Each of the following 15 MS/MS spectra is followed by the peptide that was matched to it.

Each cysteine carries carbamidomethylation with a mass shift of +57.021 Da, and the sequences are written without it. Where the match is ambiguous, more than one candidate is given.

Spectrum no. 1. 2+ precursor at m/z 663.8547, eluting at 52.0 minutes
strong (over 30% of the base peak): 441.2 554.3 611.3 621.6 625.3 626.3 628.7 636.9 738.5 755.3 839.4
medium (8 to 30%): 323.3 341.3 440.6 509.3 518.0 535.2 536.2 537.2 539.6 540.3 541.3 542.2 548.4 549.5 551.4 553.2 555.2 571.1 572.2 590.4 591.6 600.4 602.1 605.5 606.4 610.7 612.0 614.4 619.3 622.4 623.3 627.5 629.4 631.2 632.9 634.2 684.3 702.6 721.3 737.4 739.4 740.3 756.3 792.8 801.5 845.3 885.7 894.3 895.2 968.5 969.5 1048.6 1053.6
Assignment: ETQETLALTQGK(+8)
Reliability: confident
Explained intensity: 41% | Species: Homo sapiens | Precursor neutral mass: 1325.695 Da | Order not shown by the fragments: E1-Q3, T9-K12
Identified fragments:
mz,ion
625.3,y6
554.3,y5
839.4,y8
441.2,y4
738.5,y7
626.3,y6 13C
755.3,b7-H2O
968.5,y9
571.1,b5-H2O
739.4,y7 13C
684.3,b6-H2O
536.2,y5-H2O
555.2,y5 13C
756.3,b7-H2O 13C
969.5,y9 13C

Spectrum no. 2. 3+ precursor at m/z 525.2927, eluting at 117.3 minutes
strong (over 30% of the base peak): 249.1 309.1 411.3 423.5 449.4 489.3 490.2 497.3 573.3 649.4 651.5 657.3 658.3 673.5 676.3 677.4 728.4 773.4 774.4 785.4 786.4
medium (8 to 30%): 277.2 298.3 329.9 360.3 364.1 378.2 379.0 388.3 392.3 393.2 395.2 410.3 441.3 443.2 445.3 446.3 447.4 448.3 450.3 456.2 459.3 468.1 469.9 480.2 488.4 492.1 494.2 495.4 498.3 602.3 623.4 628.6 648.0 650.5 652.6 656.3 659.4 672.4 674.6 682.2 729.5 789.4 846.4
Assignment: LYSPSQIGAFVLM(ox)K(+4)
Reliability: confident
Explained intensity: 39% | Species: Homo sapiens | Precursor neutral mass: 1572.856 Da | Order not shown by the fragments: L1-Y2, P4-Q6, F10-V11, M13-K14
Identified fragments:
mz,ion
649.4,y12++
785.4,y7
676.3,b6
657.3,y5
249.1,a2
411.3,y3
573.3,b11-H2O++
786.4,y7 13C
423.5,b8++
728.4,y6
677.4,b6 13C
459.3,b9++
395.2,b7++
789.4,b7
298.3,y2
393.2,y7++ or y3-H2O
364.1,b3
729.5,y6 13C
846.4,b8

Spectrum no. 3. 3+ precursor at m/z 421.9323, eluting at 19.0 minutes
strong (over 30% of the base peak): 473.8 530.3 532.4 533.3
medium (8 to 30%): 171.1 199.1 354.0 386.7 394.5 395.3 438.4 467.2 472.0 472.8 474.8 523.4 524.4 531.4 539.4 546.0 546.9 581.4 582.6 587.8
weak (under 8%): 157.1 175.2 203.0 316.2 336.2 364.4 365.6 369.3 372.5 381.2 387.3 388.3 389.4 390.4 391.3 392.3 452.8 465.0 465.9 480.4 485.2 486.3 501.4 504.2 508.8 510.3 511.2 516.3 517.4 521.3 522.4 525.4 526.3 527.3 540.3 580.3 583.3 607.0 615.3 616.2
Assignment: VVGK(+4)PAQLGTQR(+6)
Reliability: probable
Explained intensity: 18% | Species: Homo sapiens | Precursor neutral mass: 1262.775 Da | Order not shown by the fragments: G3-Q7, G9-R12
Identified fragments:
mz,ion
533.3,y10++
171.1,a2
467.2,y4
199.1,b2
580.3,y5

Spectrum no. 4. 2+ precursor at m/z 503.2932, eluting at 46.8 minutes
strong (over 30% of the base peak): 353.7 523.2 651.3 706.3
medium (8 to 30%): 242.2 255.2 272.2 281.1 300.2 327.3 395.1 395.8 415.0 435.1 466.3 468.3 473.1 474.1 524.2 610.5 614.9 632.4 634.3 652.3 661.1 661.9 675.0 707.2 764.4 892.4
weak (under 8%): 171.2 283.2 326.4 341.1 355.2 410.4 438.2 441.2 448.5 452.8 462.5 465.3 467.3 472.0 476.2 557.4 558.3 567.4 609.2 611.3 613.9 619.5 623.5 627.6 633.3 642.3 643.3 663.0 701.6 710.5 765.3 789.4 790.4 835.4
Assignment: IGALQGAVDR(+6)
Reliability: confident
Explained intensity: 31% | Species: Homo sapiens | Precursor neutral mass: 1004.572 Da | Order not shown by the fragments: D9-R10
Identified fragments:
mz,ion
523.2,y5
651.3,y6
395.1,y3
242.2,b3
466.3,y4
327.3,a4
892.4,y9
652.3,y6 13C
764.4,y7
524.2,y5 13C
835.4,y8
355.2,b4
467.3,y4 13C
611.3,b7
710.5,b8
765.3,y7 13C
171.2,b2
465.3,b5-H2O

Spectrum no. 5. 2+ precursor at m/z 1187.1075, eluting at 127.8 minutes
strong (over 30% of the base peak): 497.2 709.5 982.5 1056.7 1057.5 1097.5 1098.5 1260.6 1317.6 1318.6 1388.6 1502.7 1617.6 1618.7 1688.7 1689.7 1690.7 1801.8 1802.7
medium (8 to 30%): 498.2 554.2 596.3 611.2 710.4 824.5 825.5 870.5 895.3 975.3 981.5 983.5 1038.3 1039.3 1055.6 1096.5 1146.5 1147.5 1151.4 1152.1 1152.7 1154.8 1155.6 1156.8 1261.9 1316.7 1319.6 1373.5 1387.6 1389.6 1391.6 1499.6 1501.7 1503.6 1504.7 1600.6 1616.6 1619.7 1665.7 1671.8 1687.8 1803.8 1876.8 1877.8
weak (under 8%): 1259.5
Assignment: M(ox)LPTIIADNAGYDSADLVAQLR(+10)
Reliability: confident
Explained intensity: 73% | Species: Homo sapiens | Precursor neutral mass: 2372.200 Da | Order not shown by the fragments: M1-L2, P3-I5, A19-R22
Identified fragments:
mz,ion
1317.6,y12
1318.6,y12 13C
1689.7,y16 13C
1688.7,y16
1097.5,y10
982.5,y9
1618.7,y15 13C
1801.8,y17
1802.7,y17 13C
1057.5,y20++
1617.6,y15
1502.7,y14
1260.6,y11
497.2,y4
1388.6,y13
1098.5,y10 13C
709.5,y6
1503.6,y14 13C
983.5,y9 13C
824.5,y7
1389.6,y13 13C
596.3,y5
498.2,y4 13C
554.2,b5-H2O
825.5,y7 13C
895.3,y8
710.4,y6 13C
1391.6,b13
1876.8,b18
1039.3,b10-NH3
1600.6,y15-NH3
1877.8,b18 13C
1671.8,y16-NH3
1096.5,b11-NH3
1259.5,b12-NH3

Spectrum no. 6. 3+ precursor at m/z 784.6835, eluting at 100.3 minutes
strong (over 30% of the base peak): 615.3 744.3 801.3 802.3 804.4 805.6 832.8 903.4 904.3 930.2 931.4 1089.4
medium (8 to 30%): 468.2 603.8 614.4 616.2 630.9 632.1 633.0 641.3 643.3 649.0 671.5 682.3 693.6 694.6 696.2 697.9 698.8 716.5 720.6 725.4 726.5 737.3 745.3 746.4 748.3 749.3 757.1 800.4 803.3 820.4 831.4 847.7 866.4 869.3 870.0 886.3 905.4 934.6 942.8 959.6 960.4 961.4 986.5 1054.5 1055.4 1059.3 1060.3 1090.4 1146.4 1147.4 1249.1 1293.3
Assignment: AFVHWYVGEGM(ox)EEGEFSEAR(+6)
Reliability: confident
Explained intensity: 53% | Precursor neutral mass: 2351.029 Da | Order not shown by the fragments: A1-W5, G8-E9, E18-R20
Identified fragments:
mz,ion
903.4,b7
801.3,y7
615.3,y5
930.2,y8
804.4,b6
904.3,b7 13C
802.3,y7 13C
1089.4,b9
744.3,y6
725.4,y13++
468.2,y4
1059.3,y9
986.5,b17++
1090.4,b9 13C
616.2,y5 13C
1060.3,y9 13C
869.3,b15++
745.3,y6 13C
942.8,b16++
1146.4,b10
603.8,y10++
641.3,b5

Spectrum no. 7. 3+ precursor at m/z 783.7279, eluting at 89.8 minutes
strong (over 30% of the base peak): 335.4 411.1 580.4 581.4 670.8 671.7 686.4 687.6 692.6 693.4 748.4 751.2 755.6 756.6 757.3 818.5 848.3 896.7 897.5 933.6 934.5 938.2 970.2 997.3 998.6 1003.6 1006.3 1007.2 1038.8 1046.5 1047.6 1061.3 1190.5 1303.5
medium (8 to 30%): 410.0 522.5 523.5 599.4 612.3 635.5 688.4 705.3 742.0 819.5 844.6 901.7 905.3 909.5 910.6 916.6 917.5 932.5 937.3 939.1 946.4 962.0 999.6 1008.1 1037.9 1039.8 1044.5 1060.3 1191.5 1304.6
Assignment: CLHM(ox)FLQDEIIDK(+4)SYTPSK(+4)
Reliability: confident
Explained intensity: 37% | Species: Homo sapiens | Precursor neutral mass: 2348.162 Da | Order not shown by the fragments: C1-L2, L6-Q7, D8-E9, D12-K13, Y15-T16, P17-K19
Identified fragments:
mz,ion
686.4,y6
896.7,y15++
933.6,y8
970.2,y16++
818.5,y7 or b6
1046.5,y9
934.5,y8 13C
687.6,y6 13C
580.4,y10++
1038.8,y17++
335.4,y3
1190.5,b9
1303.5,b10
411.1,b3
1191.5,b9 13C
916.6,y8-NH3
410.0,b6++ or y7++
1304.6,b10 13C
705.3,b5
946.4,b7
599.4,y5
1044.5,b8-NH3

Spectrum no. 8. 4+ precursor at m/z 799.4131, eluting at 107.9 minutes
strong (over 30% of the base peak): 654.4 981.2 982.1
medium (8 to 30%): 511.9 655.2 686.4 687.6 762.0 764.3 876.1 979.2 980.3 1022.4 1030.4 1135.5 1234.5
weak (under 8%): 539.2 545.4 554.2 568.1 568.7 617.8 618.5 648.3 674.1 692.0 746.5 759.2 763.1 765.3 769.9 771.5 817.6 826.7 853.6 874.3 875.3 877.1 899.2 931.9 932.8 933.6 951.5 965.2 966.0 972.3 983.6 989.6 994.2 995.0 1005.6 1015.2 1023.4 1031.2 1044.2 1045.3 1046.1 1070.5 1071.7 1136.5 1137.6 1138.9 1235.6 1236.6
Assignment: YASICQQNGIVPIVEPEILPDGDHDLK(+8)R(+10)
Reliability: probable
Explained intensity: 55% | Precursor neutral mass: 3193.623 Da | Order not shown by the fragments: Y1-G9, P12-I13, V14-E15, P16-L19, P20-D23, H24-R28
Identified fragments:
mz,ion
981.2,y17++
654.4,y17+++
687.6,y18+++
1234.5,b11
762.0,y13++
1135.5,b10
876.1,y15++
1030.4,y18++
1022.4,b9
511.9,b9++
686.4,y5
1023.4,b9 13C
1136.5,b10 13C
1235.6,b11 13C
1070.5,y9

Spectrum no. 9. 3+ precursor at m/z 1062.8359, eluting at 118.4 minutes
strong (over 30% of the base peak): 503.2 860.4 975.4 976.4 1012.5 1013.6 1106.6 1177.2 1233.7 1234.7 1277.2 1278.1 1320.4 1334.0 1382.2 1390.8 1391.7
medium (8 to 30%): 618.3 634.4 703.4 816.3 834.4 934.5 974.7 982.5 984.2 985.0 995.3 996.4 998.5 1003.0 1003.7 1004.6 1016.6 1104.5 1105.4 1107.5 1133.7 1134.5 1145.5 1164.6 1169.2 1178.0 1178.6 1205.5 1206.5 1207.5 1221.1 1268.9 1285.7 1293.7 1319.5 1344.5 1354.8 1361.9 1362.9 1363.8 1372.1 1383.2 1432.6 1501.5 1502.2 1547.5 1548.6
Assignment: DAGYGGLSLSIEGPSK(+8)VDINTEDLEDGTCR(+10)
Reliability: confident
Explained intensity: 47% | Species: Homo sapiens | Precursor neutral mass: 3185.486 Da | Order not shown by the fragments: D1-Y4, G5-L7, I11-E12, P14-D18, L24-E25, G27-R30
Identified fragments:
mz,ion
1390.8,y26++
1012.5,y18++
1277.2,y23++
1233.7,y22++
975.4,y8
1177.2,y21++
503.2,y4
860.4,y7
976.4,y8 13C
1106.6,b22++
1133.7,y20++
984.2,y17++
1104.5,y9
1319.5,y11
1205.5,y10
1206.5,y10 13C
1432.6,y12
1105.4,y9 13C
618.3,y5
834.4,b9
816.3,b9-H2O
634.4,b7
934.5,b19++
1145.5,b12-H2O

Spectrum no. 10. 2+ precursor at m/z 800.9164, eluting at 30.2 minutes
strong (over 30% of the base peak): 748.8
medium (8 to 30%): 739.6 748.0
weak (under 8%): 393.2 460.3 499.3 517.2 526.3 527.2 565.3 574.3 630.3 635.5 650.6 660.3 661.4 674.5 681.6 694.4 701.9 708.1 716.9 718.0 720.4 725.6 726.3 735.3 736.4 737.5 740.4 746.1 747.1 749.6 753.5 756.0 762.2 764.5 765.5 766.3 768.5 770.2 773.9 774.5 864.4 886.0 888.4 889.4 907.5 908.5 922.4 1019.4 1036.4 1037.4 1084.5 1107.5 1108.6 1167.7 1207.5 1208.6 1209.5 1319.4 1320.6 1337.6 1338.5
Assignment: MK(+4)ETAENYLGHTAK(+4)
Reliability: confident
Explained intensity: 23% | Species: Homo sapiens | Precursor neutral mass: 1599.818 Da | Order not shown by the fragments: N7-Y8, H11-K14
Identified fragments:
mz,ion
1337.6,y12
1208.6,y11
1036.4,y9
735.3,y13++
907.5,y8
1338.5,y12 13C
1037.4,y9 13C
1107.5,y10
1209.5,y11 13C
630.3,y6
517.2,y5
1108.6,y10 13C
889.4,y8-H2O
1019.4,y9-NH3
565.3,b5
1084.5,b9
460.3,y4
393.2,b3

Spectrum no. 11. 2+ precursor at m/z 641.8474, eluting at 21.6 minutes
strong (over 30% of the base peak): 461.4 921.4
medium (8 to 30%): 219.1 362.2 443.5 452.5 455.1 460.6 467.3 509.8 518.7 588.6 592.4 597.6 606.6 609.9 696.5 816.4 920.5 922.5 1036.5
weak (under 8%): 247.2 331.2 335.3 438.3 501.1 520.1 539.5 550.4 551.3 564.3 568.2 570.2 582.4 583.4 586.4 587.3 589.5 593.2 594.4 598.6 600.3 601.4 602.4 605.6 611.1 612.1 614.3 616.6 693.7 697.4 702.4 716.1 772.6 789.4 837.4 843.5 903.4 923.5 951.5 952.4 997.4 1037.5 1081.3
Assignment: VFDPQNDK(+4)PSK(+4)
Reliability: confident
Explained intensity: 59% | Species: Homo sapiens | Precursor neutral mass: 1281.680 Da | Order not shown by the fragments: P4-Q5, P9-K11
Identified fragments:
mz,ion
461.4,y8++
921.4,y8
922.5,y8 13C
452.5,y8-H2O++
518.7,y9++
1036.5,y9
696.5,y6
592.4,y10++
920.5,a8
467.3,y4
816.4,b7
219.1,a2
362.2,b3
509.8,y9-H2O++
587.3,b5
1037.5,y9 13C
570.2,b5-NH3
582.4,y5
335.3,y3
247.2,b2
564.3,y5-H2O
697.4,y6 13C

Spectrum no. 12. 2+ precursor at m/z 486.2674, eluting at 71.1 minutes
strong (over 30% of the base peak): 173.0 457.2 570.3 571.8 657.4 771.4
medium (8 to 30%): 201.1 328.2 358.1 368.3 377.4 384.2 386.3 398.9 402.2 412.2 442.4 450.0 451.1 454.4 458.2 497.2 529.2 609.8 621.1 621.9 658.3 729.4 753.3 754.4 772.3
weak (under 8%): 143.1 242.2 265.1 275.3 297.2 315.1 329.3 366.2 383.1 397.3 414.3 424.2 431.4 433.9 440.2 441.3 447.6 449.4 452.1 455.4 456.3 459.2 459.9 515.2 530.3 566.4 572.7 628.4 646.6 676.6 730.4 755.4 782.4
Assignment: SLNSIEFR(+6)
Reliability: confident
Explained intensity: 51% | Species: Homo sapiens | Precursor neutral mass: 970.520 Da | Order not shown by the fragments: S1-L2, F7-R8
Identified fragments:
mz,ion
771.4,y6
457.2,y3
657.4,y5
173.0,a2
570.3,y4
772.3,y6 13C
753.3,y6-H2O
201.1,b2
384.2,b4-H2O
328.2,y2
402.2,b4
458.2,y3 13C
497.2,b5-H2O
658.3,y5 13C
386.3,y6++
515.2,b5
315.1,b3
440.2,y3-NH3
297.2,b3-H2O

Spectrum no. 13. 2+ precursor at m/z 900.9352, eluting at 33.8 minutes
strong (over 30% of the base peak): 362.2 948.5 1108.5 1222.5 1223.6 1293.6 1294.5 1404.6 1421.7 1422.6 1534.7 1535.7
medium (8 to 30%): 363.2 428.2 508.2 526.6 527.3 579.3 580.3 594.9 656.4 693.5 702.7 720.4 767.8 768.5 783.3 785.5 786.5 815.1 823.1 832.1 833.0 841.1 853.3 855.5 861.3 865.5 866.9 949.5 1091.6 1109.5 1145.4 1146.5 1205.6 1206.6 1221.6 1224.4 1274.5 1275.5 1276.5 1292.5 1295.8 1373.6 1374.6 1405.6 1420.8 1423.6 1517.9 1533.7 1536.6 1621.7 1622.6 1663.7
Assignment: HELQANCYEEVK(+4)DR(+6)
Reliability: confident
Explained intensity: 65% | Species: Homo sapiens | Precursor neutral mass: 1799.856 Da | Order not shown by the fragments: K12-R14
Identified fragments:
mz,ion
1534.7,y12
1293.6,y10
1535.7,y12 13C
1222.5,y9
1294.5,y10 13C
1421.7,y11
1108.5,y8
1422.6,y11 13C
362.2,b3-H2O
948.5,y7
1404.6,y11-NH3
1223.6,y9 13C
1373.6,b11
1274.5,b10
1109.5,y8 13C
656.4,y5
767.8,y12++
1275.5,b10 13C
853.3,b7
1405.6,y11-NH3 13C
579.3,b5
949.5,y7 13C
428.2,y3
1205.6,y9-NH3
527.3,y4
363.2,b3-H2O 13C
785.5,y6
1145.4,b9
1374.6,b11 13C
508.2,b4
1663.7,y13

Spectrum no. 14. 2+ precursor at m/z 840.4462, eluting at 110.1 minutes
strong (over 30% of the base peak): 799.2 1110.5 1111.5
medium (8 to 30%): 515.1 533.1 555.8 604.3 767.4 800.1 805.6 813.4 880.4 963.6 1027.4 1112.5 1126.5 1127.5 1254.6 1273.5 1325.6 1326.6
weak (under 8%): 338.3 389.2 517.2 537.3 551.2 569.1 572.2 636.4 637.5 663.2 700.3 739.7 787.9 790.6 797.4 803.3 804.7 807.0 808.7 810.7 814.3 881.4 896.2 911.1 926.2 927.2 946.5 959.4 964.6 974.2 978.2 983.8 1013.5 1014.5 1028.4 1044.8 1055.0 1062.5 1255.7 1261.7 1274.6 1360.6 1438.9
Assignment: QLIAQVM(ox)LYSQGFR(+10)
Reliability: confident
Explained intensity: 28% | Species: Homo sapiens | Precursor neutral mass: 1678.878 Da | Order not shown by the fragments: Q1-L2, G12-R14
Identified fragments:
mz,ion
1027.4,y8
767.4,y6
604.3,y5
1126.5,y9
1325.6,y11
880.4,y7
1273.5,b11-H2O
1127.5,y9 13C
1326.6,y11 13C
1254.6,y10
1028.4,y8 13C
636.4,b6-NH3
1438.9,y12
537.3,b5-NH3
1255.7,y10 13C
517.2,y4
881.4,y7 13C
389.2,y3
338.3,b3-NH3

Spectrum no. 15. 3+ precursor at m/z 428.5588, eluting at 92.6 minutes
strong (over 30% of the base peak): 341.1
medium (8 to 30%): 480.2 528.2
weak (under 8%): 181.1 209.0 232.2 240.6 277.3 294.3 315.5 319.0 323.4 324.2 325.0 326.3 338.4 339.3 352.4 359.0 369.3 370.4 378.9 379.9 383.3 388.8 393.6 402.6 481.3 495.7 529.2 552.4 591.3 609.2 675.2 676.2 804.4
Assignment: R(+6)YSDFEWLR(+6)
Reliability: confident
Explained intensity: 30% | Species: Homo sapiens | Precursor neutral mass: 1282.655 Da | Order not shown by the fragments: R1-D4, L8-R9
Identified fragments:
mz,ion
480.2,y3
528.2,b4
675.2,b5
609.2,y4
294.3,y2
481.3,y3 13C
393.6,b6-H2O++
402.6,b6++
529.2,b4 13C
676.2,b5 13C

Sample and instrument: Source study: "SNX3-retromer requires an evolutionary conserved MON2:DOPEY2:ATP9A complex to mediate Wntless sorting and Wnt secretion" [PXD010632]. Organism(s): Homo sapiens. The study identifies interaction partners of the retromer-associated sorting nexin SNX3 in human cells to understand how SNX3-retromer sorts the Wnt chaperone Wntless. GFP, GFP-SNX3 and GFP-SNX12 expressing RPE-1 cells were SILAC-labelled, immunoisolated with GFP traps, pooled and analysed together in one multiplexed LC-MS/MS dataset. Conditions of this sample: strain: RPE-1; material: cell lysate; extract: GFP nanotrap immunoprecipitation; silac channels: GFP (light), GFP-SNX3 (medium), GFP-SNX12 (heavy). Proteins were subjected to digestion with trypsin. Instrument: LTQ Orbitrap Velos, CID. The fragment scans are low resolution (about ±0.5 m/z).